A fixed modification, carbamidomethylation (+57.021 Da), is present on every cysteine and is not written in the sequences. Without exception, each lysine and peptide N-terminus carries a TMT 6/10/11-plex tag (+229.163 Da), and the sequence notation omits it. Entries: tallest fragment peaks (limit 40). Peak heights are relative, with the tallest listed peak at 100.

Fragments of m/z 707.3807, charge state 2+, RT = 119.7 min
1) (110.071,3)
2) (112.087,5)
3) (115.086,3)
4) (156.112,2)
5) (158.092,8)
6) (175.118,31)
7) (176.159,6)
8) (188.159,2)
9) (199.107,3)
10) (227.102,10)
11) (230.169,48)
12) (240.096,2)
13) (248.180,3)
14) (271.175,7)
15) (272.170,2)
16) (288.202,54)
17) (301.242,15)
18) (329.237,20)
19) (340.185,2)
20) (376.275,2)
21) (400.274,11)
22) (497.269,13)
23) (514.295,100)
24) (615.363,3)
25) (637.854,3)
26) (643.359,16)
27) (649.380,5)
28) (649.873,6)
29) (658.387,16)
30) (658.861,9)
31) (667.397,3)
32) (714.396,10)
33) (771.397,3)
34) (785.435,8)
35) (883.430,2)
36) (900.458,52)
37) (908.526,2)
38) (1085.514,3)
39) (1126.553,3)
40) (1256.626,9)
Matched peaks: [(112.087, "imm. R-NH3"), (158.092, "y1-NH3"), (175.118, "y1"), (199.107, "int. PE-CO"), (227.102, "int. PE"), (230.169, "whole tag"), (271.175, "y2-NH3"), (288.202, "y2"), (301.242, "a1"), (329.237, "b1"), (340.185, "int. PEL"), (400.274, "b2"), (497.269, "y4-NH3"), (514.295, "y4"), (615.363, "a4"), (643.359, "b4"), (714.396, "b5"), (771.397, "y7"), (785.435, "b6"), (883.430, "b7-NH3"), (900.458, "b7"), (1085.514, "y10"), (1126.553, "b9")]
Match: VANEAADPELR (99%)
Calculated mass: 1412.7462 Da | Precursor error: +0.4 ppm | Source protein: Elongation factor 3 (CHLRE_04g222700v5, A8ISZ1) | Neutral mass: 1412.747 Da

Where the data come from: Organism: Chlamydomonas reinhardtii. Cleavage enzyme: trypsin. Fragmentation method: HCD.